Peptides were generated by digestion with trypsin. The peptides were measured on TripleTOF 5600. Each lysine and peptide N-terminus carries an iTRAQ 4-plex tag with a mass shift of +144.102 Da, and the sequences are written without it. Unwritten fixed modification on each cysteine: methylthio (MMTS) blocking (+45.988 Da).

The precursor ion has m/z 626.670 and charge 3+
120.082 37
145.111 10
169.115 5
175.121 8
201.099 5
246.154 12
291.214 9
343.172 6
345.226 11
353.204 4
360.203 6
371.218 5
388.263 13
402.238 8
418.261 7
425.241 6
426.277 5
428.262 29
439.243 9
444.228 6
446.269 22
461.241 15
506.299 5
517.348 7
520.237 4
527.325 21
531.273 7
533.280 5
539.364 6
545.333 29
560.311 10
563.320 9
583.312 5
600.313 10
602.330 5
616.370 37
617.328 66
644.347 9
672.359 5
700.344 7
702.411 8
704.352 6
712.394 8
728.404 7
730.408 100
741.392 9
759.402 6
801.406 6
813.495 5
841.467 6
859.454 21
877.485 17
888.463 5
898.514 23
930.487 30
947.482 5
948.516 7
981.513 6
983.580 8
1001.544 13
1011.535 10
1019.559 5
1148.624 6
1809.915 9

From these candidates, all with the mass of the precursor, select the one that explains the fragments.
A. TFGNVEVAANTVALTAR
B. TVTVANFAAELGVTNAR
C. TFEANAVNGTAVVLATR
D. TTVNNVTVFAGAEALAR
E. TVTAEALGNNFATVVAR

The answer is B.

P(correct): 0.99
Ion assignments: imm F = 120.082 | y1 = 175.121 | b1 = 246.154 | y3-17 = 343.172 | b2 = 345.226 | y3 = 360.203 | b3-18 = 428.262 | y4-17 = 444.228 | b3 = 446.269 | y4 = 461.241 | b4-18 = 527.325 | b4 = 545.333 | y5 = 560.311 | y6-17 = 600.313 | b5 = 616.370 | y6 = 617.328 | b6-18 = 712.394 | b6 = 730.408 | y8-18 = 841.467 | y8 = 859.454 | b7 = 877.485 | y9 = 930.487 | b8 = 948.516 | y10 = 1001.544 | b9 = 1019.559 | b10 = 1148.624